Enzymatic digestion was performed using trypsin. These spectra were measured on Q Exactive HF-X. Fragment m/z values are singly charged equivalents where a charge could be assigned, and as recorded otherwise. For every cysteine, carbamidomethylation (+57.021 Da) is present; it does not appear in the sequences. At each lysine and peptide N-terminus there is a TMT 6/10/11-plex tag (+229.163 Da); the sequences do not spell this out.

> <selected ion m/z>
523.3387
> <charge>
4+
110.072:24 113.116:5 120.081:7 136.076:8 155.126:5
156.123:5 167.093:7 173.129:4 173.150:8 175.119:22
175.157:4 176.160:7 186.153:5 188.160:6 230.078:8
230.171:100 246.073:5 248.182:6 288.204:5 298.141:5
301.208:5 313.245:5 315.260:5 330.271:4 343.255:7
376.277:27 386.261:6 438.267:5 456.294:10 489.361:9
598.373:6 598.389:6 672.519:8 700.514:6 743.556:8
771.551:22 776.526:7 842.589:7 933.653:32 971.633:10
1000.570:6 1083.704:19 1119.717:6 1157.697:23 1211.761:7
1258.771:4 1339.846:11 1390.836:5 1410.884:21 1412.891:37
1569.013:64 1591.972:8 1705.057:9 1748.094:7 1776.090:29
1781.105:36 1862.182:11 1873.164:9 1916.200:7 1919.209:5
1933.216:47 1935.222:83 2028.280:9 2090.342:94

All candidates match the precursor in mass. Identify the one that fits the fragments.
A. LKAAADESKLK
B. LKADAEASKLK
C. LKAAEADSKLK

C, which is LKAAEADSKLK.

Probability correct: 99%
Fragment matches: 230.17 (whole tag); 315.26 (a1+); 343.26 (b1+); 376.28 (y1+); 489.36 (y2+); 672.52 (a2+); 700.51 (b2+); 743.56 (a3+); 771.55 (b3+); 842.59 (b4+); 933.65 (y4+); 971.63 (b5+); 1119.72 (y6+); 1157.70 (b7+); 1390.84 (y9+); 1748.09 (y10+); 2090.34 (precursor+)